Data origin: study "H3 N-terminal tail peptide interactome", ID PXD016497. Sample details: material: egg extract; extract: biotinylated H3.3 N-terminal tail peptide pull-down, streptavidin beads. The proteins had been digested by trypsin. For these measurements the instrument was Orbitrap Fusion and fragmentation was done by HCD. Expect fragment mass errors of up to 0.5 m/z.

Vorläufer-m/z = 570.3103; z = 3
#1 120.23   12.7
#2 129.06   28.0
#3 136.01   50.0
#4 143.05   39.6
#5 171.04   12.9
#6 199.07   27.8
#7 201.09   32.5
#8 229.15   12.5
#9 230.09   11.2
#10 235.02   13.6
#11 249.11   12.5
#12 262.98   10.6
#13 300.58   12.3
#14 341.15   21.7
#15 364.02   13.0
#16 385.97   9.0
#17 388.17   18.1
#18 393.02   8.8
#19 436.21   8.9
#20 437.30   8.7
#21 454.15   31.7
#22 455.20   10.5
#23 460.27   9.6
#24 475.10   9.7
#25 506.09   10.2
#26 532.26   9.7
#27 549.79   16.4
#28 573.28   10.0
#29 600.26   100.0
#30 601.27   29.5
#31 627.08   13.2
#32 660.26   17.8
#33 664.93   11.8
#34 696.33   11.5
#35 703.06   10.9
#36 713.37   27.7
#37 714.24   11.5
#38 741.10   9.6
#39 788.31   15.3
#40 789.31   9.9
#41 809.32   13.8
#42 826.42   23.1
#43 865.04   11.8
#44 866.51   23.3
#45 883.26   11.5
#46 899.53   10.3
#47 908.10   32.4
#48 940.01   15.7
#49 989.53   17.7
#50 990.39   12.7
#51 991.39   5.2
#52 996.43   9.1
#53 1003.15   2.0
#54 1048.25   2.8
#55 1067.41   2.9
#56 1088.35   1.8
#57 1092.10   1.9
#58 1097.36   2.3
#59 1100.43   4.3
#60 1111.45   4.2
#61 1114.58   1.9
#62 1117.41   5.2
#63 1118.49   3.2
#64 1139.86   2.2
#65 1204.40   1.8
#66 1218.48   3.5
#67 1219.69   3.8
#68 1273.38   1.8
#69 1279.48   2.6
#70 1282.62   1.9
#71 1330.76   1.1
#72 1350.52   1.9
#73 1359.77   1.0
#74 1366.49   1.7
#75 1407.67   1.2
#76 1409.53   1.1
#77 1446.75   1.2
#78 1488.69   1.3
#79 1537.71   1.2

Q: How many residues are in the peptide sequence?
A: 14 amino acid residues.

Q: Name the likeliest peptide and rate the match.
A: VEDFTQYIIPDKLK
P(correct): 0.99

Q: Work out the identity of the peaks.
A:
y3 388.17
y5 600.26
y5++ 300.58
y6 713.37
y7 826.42
y8 989.53
y9 1117.41
y10 1218.48
y12++ 741.10
b2 229.15
b7 883.26
b8 996.43
y1-H2O 129.06
y6-NH3 696.33
a2 201.09
imm(Y) 136.01
y5 isotope 601.27
y6 isotope 714.24
y8 isotope 990.39
y9 isotope 1118.49